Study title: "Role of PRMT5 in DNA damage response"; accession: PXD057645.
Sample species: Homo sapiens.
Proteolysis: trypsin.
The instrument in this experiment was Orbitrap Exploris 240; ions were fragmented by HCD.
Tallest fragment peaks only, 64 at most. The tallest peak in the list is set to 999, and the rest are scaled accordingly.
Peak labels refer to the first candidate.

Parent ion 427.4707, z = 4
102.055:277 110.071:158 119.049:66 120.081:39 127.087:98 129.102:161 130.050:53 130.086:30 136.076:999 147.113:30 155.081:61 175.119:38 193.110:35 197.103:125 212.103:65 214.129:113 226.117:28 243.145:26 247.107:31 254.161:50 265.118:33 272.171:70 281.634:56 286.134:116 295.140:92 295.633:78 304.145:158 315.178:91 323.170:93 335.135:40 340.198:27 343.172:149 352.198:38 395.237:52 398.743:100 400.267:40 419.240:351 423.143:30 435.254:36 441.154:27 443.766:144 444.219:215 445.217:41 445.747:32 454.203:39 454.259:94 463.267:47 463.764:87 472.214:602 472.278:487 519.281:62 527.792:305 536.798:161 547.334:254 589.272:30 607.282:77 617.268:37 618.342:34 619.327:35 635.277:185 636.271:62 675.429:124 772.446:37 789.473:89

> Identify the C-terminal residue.
It is phenylalanine (F).

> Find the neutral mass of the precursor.
1705.854 Da, from (m/z − 1.00728) × 4.

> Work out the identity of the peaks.
419.240 (y3+ +PRF); 547.334 (y4+ +K); 675.429 (y5+ +K); 789.473 (y6+ +N); 395.237 (y6++); 443.766 (y7++ +P); 472.278 (y8++ +G); 536.798 (y9++ +E); 214.129 (b2+ +GR); 343.172 (b3+ +E); 472.214 (b4+ +E); 635.277 (b5+ +Y); 772.446 (y6-NH3+); 435.254 (y7-NH3++); 463.764 (y8-NH3++); 527.792 (y9-H2O++); 197.103 (b2-NH3+); 454.203 (b4-H2O+); 617.268 (b5-H2O+); 315.178 (a3+); 444.219 (a4+); 607.282 (a5+); 127.087 (int. GP-CO); 155.081 (int. GP); 212.103 (int. PN); 243.145 (int. NK); 254.161 (int. PR); 340.198 (int. PNK); 102.055 (immonium E); 120.081 (immonium F); 136.076 (immonium Y)

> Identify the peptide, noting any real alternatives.
GREEYEGPNKKPRF, high

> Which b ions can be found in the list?
b2, b3, b4 and b5.

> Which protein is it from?
Splicing factor, proline- and glutamine-rich (SFPQ, P23246), residues 694 to 707.

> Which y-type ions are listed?
y3, y4, y5, y6, y7, y8 and y9.